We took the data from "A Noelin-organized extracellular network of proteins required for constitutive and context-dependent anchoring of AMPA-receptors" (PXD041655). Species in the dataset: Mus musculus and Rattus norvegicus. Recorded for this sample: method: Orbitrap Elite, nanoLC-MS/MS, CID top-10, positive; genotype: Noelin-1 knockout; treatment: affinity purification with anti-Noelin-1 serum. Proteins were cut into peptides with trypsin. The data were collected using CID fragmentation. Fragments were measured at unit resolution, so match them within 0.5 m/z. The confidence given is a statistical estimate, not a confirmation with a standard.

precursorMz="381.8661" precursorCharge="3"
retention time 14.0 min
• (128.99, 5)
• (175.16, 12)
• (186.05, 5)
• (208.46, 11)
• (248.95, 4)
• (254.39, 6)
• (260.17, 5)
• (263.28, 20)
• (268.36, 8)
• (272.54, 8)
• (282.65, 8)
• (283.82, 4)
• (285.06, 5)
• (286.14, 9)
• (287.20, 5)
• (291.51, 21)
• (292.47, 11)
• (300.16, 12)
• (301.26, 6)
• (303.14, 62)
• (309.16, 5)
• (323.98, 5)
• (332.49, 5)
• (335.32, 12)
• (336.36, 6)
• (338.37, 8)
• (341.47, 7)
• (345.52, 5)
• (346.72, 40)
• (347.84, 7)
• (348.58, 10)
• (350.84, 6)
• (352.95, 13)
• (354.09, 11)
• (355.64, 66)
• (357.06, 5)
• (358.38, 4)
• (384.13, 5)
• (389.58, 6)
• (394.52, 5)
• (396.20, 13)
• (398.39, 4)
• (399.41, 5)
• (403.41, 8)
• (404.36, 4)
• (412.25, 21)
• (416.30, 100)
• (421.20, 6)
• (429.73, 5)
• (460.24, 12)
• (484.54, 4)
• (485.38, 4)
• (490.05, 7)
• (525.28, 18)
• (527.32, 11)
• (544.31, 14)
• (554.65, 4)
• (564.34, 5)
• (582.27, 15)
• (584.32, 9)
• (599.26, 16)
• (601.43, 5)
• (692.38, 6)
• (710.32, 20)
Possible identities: {"ERQEGQLQR": "98%"}
Precursor error: -2.4 ppm
Explained intensity: 51%
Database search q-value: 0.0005
Protein's organism: Mus musculus
Observed mass: 1142.576 Da
Fragment annotation:
  416.30 y3+
  355.64 b6-H2O++
  303.14 y2+
  412.25 b7-H2O++
  710.32 b6-H2O+
  263.28 b4-H2O++
  525.28 b4-H2O+
  582.27 b5-H2O+
  544.31 y4+
  396.20 b3-H2O+
  175.16 y1+
  527.32 y4-NH3+
  286.14 b2+
  584.32 y5-NH3+
  601.43 y5+
  429.73 y7++